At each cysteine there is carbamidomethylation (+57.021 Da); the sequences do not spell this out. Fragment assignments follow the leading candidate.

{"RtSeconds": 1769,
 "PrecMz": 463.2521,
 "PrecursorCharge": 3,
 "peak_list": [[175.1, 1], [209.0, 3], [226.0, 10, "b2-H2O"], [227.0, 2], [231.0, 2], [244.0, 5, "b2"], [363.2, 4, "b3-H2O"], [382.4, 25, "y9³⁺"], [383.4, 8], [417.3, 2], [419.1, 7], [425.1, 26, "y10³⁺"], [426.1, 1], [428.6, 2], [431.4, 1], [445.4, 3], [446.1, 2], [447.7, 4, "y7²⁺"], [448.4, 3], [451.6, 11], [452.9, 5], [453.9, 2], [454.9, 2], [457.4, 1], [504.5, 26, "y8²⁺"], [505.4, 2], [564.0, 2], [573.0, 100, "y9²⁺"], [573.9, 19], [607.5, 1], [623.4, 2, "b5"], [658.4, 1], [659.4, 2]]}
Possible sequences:
- DKHLEFSSLRR, near certain, 99%
Modified residues: none; Monoisotopic mass: 1386.7368 Da; Error: -1.7 ppm; Share of listed intensity explained: 70%; Backbone bonds with an ion: 5 of 10; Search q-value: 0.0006; Source protein: Histone acetyltransferase p300 (EP300, Q09472); Organism: Homo sapiens; Precursor neutral mass: 1386.734 Da; Residues whose order the peaks leave open: F6-R11

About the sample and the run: Protease for the digest: trypsin. MS2 spectra: CID, acquired on LTQ Orbitrap Elite. Fragments were measured at unit resolution, so match them within 0.5 m/z.